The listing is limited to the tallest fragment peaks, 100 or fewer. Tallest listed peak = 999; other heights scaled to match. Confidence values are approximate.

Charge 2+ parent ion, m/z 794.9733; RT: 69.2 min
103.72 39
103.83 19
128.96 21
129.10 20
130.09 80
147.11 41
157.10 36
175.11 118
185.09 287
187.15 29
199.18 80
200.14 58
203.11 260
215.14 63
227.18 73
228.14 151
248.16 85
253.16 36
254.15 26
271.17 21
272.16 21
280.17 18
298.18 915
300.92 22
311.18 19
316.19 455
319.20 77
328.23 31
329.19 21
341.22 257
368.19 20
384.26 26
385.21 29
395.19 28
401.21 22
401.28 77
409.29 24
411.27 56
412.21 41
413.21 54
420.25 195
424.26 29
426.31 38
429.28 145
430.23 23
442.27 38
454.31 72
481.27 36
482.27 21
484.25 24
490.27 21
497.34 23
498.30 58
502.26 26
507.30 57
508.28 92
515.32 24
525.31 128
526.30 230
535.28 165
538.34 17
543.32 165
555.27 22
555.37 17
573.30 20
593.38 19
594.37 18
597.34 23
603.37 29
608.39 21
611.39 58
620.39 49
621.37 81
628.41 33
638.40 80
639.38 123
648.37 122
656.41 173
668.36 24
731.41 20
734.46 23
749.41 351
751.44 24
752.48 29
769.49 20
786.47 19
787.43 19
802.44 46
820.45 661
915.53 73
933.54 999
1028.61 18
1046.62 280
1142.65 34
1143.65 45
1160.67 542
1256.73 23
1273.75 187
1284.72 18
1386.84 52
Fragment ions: 129.10 (y1-H2O), 130.09 (y1-NH3), 147.11 (y1), 175.11 (a2), 185.09 (b2-H2O), 187.15 (internal-TL-CO), 199.18 (internal-LL-CO), 200.14 (internal-LN-CO), 203.11 (b2), 215.14 (internal-TL), 227.18 (internal-LL), 228.14 (internal-LN), 248.16 (y2), 298.18 (b3-H2O), 316.19 (b3), 319.20 (y3), 328.23 (internal-TLL), 341.22 (internal-LLN), 401.21 (internal-ATLD), 401.28 (a4), 411.27 (b4-H2O), 420.25 (y4), 429.28 (b4), 442.27 (internal-TLLN), 454.31 (internal-LLNI), 515.32 (a5), 525.31 (b5-H2O), 526.30 (b5-NH3), 535.28 (y5), 543.32 (b5), 628.41 (a6), 638.40 (b6-H2O), 639.38 (b6-NH3), 648.37 (y6), 656.41 (b6), 731.41 (y7-H2O), 749.41 (y7), 769.49 (b7), 786.47 (precursor-NH3^2), 802.44 (y8-H2O), 820.45 (y8), 915.53 (y9-H2O), 933.54 (y9), 1028.61 (y10-H2O), 1046.62 (y10), 1142.65 (y11-H2O), 1143.65 (y11-NH3), 1160.67 (y11), 1256.73 (y12-NH3), 1273.75 (y12), 1386.84 (y13)
Best candidate: TTLLNILATLDTATK
Match confidence: 0.99
Could also be: none
PTMs: none
Elemental formula: C70H125N17O24
Share of listed intensity explained: 85%
From protein: ABC transporter (ATP-binding protein) efflux of cationic peptides bacitracin ABC efflux transporter (yxdL, A0A1D2L950)
Location: 50-64
Organism: Brochothrix thermosphacta
Order not shown by the fragments: none

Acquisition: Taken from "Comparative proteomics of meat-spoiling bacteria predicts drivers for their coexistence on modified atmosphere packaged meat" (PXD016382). Experimental condition: material: bacterial cells; medium: meat simulation medium; time: exponential growth phase. Protein digestion was performed with trypsin. Mass spectrometer Q Exactive HF-X, fragmentation HCD.